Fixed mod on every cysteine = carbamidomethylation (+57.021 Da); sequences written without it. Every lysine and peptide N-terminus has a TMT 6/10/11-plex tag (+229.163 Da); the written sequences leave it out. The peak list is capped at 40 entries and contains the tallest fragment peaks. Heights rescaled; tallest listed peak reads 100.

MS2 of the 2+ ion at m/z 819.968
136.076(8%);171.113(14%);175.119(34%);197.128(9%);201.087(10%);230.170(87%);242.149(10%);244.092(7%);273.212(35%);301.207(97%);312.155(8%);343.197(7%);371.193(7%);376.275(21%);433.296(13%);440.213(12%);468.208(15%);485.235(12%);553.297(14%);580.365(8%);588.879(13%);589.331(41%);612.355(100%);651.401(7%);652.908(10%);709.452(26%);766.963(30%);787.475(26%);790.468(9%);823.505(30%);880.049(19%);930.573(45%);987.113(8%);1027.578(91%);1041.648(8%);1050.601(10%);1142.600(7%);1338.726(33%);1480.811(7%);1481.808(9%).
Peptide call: APVDPILDTIAER (90%)
Modifications: only the fixed ones | Molecular formula: C70[13C]4H124N17[15N]O23 | Calculated monoisotopic mass: 1637.9191 Da | Explained intensity: 59% | Cleavages seen: 5 of 12 | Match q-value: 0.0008 | Protein match: Bifunctional cobalt-precorrin-7 (C(5))-methyltransferase/cobalt-precorrin-6B (C(15))-methyltransferase (cbiE, A0A6P1ZIG4) | Position in protein: 88-100 | Residues whose order the peaks leave open: P2-V3, P5-D8, T9-E12
Identified fragments:
136.076(8%) "n/a";171.113(14%) "n/a";175.119(34%) "y1";197.128(9%) "int(PV)";201.087(10%) "int(AE)";230.170(87%) "whole tag";242.149(10%) "n/a";244.092(7%) "n/a";273.212(35%) "a1";301.207(97%) "b1";312.155(8%) "int(PVD)";343.197(7%) "n/a";371.193(7%) "n/a";376.275(21%) "n/a";433.296(13%) "n/a";440.213(12%) "n/a";468.208(15%) "n/a";485.235(12%) "n/a";553.297(14%) "n/a";580.365(8%) "n/a";588.879(13%) "n/a";589.331(41%) "y5";612.355(100%) "b4";651.401(7%) "n/a";652.908(10%) "n/a";709.452(26%) "n/a";766.963(30%) "n/a";787.475(26%) "n/a";790.468(9%) "n/a";823.505(30%) "n/a";880.049(19%) "n/a";930.573(45%) "n/a";987.113(8%) "n/a";1027.578(91%) "y9";1041.648(8%) "n/a";1050.601(10%) "b8";1142.600(7%) "y10";1338.726(33%) "y12";1480.811(7%) "n/a";1481.808(9%) "n/a".

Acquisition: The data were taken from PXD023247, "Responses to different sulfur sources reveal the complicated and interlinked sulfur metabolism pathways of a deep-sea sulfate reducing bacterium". Organism of origin: Oceanidesulfovibrio marinus. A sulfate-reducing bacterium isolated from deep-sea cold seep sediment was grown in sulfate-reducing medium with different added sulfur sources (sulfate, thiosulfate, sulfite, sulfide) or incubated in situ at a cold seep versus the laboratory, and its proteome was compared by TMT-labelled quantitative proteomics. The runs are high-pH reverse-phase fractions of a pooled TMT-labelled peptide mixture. Conditions of this sample: run type: fraction series; strain: CS1; material: cells. The proteins had been digested by trypsin. Peptides were fragmented with HCD and the spectra were recorded on Q Exactive Plus.